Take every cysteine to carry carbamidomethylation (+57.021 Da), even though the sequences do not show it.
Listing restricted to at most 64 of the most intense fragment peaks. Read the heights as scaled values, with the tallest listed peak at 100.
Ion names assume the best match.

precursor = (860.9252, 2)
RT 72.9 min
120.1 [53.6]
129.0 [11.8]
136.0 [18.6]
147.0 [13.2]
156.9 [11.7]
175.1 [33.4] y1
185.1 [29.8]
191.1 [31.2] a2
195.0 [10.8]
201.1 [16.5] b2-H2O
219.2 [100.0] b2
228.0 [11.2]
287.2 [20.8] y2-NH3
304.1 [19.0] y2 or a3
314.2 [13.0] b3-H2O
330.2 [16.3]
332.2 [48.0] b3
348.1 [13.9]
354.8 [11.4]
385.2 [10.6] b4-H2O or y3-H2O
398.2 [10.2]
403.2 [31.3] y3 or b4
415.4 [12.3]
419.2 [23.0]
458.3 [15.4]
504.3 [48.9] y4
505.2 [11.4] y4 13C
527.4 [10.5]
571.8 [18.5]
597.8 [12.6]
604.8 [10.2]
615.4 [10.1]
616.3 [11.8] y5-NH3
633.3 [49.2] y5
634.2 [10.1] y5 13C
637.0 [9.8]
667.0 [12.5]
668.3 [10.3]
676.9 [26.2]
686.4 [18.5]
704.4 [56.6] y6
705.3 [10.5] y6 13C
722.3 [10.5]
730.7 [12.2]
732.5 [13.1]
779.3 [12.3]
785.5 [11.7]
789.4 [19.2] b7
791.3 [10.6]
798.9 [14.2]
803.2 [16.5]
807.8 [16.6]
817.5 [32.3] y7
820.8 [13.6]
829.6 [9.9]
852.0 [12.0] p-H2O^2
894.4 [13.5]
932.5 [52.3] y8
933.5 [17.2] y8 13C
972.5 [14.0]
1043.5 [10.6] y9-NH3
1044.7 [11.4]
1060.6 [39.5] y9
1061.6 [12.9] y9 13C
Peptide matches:
1. FAIAEEQDLAETVER [0.99]
Explained intensity: 55% | Bond coverage: 9 of 14 | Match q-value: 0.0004 | Protein: histidine kinase (N4G62_01305, A0ABU5LL56) | Protein positions: 169-183 | Measured neutral mass: 1719.836 Da | Residues the ladder does not order: F1-A2, A4-E6, T12-E14

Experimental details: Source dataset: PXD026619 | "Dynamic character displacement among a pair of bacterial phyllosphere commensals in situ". Species listed for the study: Rhizobium sp. Leaf68 and Sphingomonas sp. Leaf257. Digestion enzyme: trypsin. The peptide ions were fragmented by HCD; the mass spectrometer was Orbitrap Fusion. Fragment masses are of low resolution, good to about 0.5 m/z.